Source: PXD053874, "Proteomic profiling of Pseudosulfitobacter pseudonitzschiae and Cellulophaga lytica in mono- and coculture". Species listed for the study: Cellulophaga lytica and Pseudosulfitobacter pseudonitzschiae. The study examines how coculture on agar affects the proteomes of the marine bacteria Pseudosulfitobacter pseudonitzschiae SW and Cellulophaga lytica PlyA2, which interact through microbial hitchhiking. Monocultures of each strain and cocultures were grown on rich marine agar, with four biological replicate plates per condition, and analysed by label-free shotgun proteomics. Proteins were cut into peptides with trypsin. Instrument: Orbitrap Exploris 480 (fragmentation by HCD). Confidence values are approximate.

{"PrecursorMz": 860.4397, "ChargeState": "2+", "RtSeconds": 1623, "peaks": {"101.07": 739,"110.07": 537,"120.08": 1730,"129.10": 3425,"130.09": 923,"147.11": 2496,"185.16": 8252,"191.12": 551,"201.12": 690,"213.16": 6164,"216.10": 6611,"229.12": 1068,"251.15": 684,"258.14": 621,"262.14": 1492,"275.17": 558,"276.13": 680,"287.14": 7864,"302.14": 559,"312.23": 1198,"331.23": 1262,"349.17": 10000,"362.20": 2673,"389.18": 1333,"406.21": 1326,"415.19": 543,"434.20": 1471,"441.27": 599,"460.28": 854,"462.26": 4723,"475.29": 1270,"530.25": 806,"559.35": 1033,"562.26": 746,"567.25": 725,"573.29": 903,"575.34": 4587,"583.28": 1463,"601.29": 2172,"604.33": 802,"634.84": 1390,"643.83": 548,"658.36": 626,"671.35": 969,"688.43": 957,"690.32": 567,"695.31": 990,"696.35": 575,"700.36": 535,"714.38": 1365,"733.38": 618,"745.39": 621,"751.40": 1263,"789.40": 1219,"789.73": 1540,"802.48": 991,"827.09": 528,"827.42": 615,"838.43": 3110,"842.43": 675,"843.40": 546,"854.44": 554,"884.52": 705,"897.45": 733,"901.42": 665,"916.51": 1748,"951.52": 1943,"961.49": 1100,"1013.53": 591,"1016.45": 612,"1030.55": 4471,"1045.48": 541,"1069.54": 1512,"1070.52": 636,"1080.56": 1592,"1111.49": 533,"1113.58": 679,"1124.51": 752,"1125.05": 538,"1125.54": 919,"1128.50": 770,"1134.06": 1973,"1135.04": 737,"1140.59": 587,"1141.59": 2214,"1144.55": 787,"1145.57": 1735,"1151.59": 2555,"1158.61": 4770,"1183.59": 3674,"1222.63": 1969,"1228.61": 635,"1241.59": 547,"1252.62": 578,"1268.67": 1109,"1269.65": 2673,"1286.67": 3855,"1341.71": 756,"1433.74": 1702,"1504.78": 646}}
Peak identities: y1 +K = 147.11; y2 +D = 262.14; y3 +S = 349.17; y4 +I = 462.26; y5 +L = 575.34; y6 +I = 688.43; y8 +NN = 916.51; y9 +N = 1030.55; y10 +Q = 1158.61; y11 +Q = 1286.67; y12 +F = 1433.74; y13 +A = 1504.78; b2 +TN = 216.10; b3 +A = 287.14; b4 +F = 434.20; b5 +Q = 562.26; b6 +Q = 690.32; y1-H2O = 129.10; y1-NH3 = 130.09; y9-NH3 = 1013.53; y10-H2O = 1140.59; y10-NH3 = 1141.59; y11-H2O = 1268.67; y11-NH3 = 1269.65; y11-H2O 2+ = 634.84; b10-NH3 = 1128.50; b11-NH3 = 1241.59; a4 = 406.21; internal IS = 201.12; internal FQ = 276.13; Q immonium = 101.07; F immonium = 120.08
Peptide: TNAFQQNNNILISDK
How sure: very strong
Other candidates: none
PTMs: none | Elemental formula: C73H118N22O26 | Calculated mass: 1718.8588 Da | Mass error: +3.5 ppm | Matched intensity: 48% | Backbone bonds with an ion: 12 of 14 | Protein match: FeS assembly protein SufD (Celly_1515, F0R9K7) | Position in protein: 355-369 | Taxon: Cellulophaga lytica
Probably co-isolated: VIVESEKVNDDKAAELSFEISQK, charge 3, m/z 860.12; its peaks: b2 = 213.16; y2 = 275.17; b3 = 312.23; y3 = 362.20; b4 = 441.27; y4 = 475.29; y5 = 604.33; y6 = 751.40; y7 = 838.43; y8 = 951.52; y9 = 1080.56; b10 = 1113.58; y10 = 1151.59; y11 = 1222.63; b11 = 1228.61